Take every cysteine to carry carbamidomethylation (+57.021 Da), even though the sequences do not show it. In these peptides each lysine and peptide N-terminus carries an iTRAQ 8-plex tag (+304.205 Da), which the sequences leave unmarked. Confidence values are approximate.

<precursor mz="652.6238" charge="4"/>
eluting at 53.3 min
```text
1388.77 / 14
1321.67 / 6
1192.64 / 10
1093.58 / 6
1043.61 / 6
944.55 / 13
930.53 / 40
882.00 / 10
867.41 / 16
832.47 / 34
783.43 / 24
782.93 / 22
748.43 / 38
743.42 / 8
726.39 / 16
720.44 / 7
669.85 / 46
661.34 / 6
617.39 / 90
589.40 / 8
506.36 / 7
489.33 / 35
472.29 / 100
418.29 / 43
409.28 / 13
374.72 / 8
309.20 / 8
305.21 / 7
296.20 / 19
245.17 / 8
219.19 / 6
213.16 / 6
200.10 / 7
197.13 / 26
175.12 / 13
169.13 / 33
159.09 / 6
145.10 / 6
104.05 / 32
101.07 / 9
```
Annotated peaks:
* 101.07 = Imm-Q
* 104.05 = Imm-M
* 169.13 = int. PV-CO
* 175.12 = y1
* 197.13 = int. PV
* 200.10 = int. AQ
* 213.16 = int. VL
* 296.20 = int. PVV
* 409.28 = int. PVVL
* 418.29 = b1
* 472.29 = y4
* 489.33 = b2
* 589.40 = a3
* 617.39 = b3
* 661.34 = y11-NH3²⁺
* 669.85 = y11²⁺
* 720.44 = a4
* 726.39 = y12²⁺
* 743.42 = y6
* 748.43 = b4
* 782.93 = y13²⁺
* 783.43 = y13²⁺ 13C
* 832.47 = y14²⁺
* 882.00 = y15²⁺
* 930.53 = y16²⁺
* 944.55 = b6
* 1043.61 = b7
* 1321.67 = y11-NH3
What it could be:
1. LAQMPVVLIPVHFDRDPVTR - 0.99
Elemental formula: C112[13C]7H195N32[15N]O30S
Theoretical neutral mass: 2606.4674 Da
Mass error: -0.5 ppm
Explained intensity: 87%
Bond coverage: 12 of 19
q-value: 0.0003
Protein: GMP synthase (C7M84_016243, A0A423SNJ2)
Residues: 204-223
Species: Penaeus vannamei
Stretches of unproven order: P10-D14, R15-D16, P17-T19

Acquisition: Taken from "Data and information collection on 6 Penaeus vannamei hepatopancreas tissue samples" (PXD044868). The biological material was derived from Penaeus vannamei. Conditions of this sample: material: hepatopancreas; treatment: white spot syndrome virus infection; time: 12 h post infection. The proteins were cleaved with trypsin. What were the spectra measured on? Q Exactive HF.